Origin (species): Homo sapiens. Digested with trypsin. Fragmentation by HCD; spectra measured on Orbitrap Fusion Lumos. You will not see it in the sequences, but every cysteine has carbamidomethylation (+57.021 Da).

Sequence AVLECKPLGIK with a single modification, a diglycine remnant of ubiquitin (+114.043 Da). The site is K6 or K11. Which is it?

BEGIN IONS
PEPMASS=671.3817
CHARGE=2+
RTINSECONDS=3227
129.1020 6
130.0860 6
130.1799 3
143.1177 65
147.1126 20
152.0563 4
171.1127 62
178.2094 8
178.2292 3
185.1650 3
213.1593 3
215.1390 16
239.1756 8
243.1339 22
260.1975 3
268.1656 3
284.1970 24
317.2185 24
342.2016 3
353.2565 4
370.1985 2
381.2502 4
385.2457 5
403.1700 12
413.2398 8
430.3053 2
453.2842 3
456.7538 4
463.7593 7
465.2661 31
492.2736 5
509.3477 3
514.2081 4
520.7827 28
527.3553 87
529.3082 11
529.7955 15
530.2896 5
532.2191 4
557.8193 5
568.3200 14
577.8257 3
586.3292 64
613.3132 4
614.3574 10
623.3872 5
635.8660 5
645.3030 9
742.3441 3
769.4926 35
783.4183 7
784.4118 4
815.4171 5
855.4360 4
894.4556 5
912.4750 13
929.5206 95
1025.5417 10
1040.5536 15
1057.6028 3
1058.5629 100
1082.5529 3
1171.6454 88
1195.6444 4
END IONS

The modification is on K6: AVLECK[GG]PLGIK. A fit to y1 at 147.1126, y3 at 317.2185 and y5 at 527.3553 is obtained with K6 and not with K11.

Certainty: secure
Identified fragments: y1-18 129.10; y1-17 130.09; a2 143.12; y1 147.11; b2 171.11; int(VL-28) 185.17; int(VL) 213.16; int(LE-28) 215.14; int(LE) 243.13; y2 260.20; int(PLG) 268.17; b3 284.20; y3 317.22; int(VLE) 342.20; int(PLGI) 381.25; y6^2+ 385.25; b4 413.24; y4 430.31; int(K[GG]PL) 453.28; y7-17^2+ 456.75; y7^2+ 465.27; int(ECK[GG]-18) 514.21; y8-18^2+ 520.78; y5 527.36; y8^2+ 529.80; int(ECK[GG]) 532.22; y9-17^2+ 577.83; y9^2+ 586.33; int(CK[GG]PL) 613.31; y10^2+ 635.87; int(LECK[GG]) 645.30; y6 769.49; b6 815.42; b7-18 894.46; b7 912.48; y7 929.52; b8 1025.54; y8-18 1040.55; y8 1058.56; b9 1082.55; y9 1171.65; b10 1195.64